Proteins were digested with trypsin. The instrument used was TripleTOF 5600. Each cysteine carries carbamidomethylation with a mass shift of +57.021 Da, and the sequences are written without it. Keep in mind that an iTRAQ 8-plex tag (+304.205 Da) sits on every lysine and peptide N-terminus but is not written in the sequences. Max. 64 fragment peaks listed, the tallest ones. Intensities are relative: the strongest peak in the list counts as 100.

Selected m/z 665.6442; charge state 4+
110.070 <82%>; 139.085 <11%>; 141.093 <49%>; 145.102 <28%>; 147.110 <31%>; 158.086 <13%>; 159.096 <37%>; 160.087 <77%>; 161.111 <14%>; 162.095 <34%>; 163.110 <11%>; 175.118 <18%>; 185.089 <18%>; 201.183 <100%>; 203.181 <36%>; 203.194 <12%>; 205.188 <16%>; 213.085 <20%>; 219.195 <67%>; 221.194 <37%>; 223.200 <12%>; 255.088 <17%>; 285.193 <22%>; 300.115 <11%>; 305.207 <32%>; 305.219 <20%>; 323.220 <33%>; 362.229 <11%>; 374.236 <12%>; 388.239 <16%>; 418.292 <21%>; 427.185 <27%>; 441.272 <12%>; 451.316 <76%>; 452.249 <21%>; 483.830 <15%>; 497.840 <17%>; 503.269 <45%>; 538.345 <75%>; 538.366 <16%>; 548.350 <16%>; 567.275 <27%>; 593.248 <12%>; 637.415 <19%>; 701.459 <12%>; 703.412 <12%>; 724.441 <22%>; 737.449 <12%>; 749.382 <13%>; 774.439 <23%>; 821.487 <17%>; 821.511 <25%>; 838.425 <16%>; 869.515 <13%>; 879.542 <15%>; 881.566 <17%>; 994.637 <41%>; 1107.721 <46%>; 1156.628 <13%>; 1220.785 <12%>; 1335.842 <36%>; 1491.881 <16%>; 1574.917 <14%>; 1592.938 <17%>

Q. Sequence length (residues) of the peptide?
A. It has 17 residues.

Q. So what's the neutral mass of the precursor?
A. Take the m/z, subtract 1.00728, multiply what remains by 4, and you get 2658.548 Da.

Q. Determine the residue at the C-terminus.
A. K = lysine.

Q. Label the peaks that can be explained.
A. y1 +K 451.316, y2 +S 538.345, y3 +V 637.415, y4 +S 724.441, y5 +P 821.511, b3 +KGS 881.566, b4 +L 994.637, b5 +L 1107.721, b7 +ID 1335.842, b8-NH3++ 703.412, b9-H2O 1491.881, b10-H2O 1592.938, int. DPS 300.115

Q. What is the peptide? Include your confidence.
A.
1) KGSLLIDSSTIDPSVSK: 98%